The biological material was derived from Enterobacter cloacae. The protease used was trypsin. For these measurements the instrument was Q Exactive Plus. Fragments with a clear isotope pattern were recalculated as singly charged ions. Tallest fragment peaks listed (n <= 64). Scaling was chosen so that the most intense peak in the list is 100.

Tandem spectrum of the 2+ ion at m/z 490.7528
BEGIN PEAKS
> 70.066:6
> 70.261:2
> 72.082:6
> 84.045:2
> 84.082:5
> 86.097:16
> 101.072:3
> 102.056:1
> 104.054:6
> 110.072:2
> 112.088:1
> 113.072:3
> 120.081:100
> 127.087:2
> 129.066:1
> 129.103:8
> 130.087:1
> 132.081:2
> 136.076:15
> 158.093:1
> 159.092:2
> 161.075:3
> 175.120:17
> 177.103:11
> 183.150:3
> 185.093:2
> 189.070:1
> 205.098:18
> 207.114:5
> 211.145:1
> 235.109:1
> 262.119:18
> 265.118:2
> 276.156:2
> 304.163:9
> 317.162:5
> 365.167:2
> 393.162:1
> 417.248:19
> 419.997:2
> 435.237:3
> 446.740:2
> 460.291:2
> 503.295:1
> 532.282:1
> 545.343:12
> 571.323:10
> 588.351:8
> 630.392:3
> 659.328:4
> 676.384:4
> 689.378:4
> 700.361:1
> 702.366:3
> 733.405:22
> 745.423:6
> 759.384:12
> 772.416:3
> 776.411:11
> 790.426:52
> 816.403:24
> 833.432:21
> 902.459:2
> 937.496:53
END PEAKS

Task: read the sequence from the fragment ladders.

Precursor neutral mass is 979.491 Da (m/z 490.7528, charge state 2+).

y-ion series, C-terminus onward, starting at 19.018 (water plus a proton):
y1 175.120: +156.102 = R
y2 304.163: +129.043 = E
y3 417.248: +113.085 = L/I
y4 588.351: +171.103 = K(+43.01)
y6 776.411: +188.060 = a gap that fits G + M, or S + T (order open)
y7 833.432: +57.021 = G
Last y ion to MH+: 147.07 = F

b series from the N-terminal end, starting value H+ (1.007):
b2 205.098: +204.091 = a gap that fits F + G (order open)
b3 262.119: +57.021 = G
b4 393.162: +131.043 = M

Peptide matched to the spectrum: FGGMK[+43.0058]IER, computed mass 979.491 Da. The mass differences alone cannot distinguish L from I.

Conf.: probable, 90%
Fragment matches:
| m/z | ion |
|---|---|
| 84.045 | immonium E-18 |
| 86.097 | immonium L/I |
| 102.056 | immonium E |
| 104.054 | immonium M |
| 112.088 | immonium R-17 |
| 120.081 | immonium F |
| 158.093 | y1-17 |
| 161.075 | internal GM-28 |
| 175.120 | y1 |
| 177.103 | a2 |
| 189.070 | internal GM |
| 205.098 | b2 |
| 262.119 | b3 |
| 304.163 | y2 |
| 365.167 | a4 |
| 393.162 | b4 |
| 417.248 | y3 |
| 571.323 | y4-17 |
| 588.351 | y4 |
| 702.366 | y5-17 |
| 759.384 | y6-17 |
| 776.411 | y6 |
| 816.403 | y7-17 |
| 833.432 | y7 |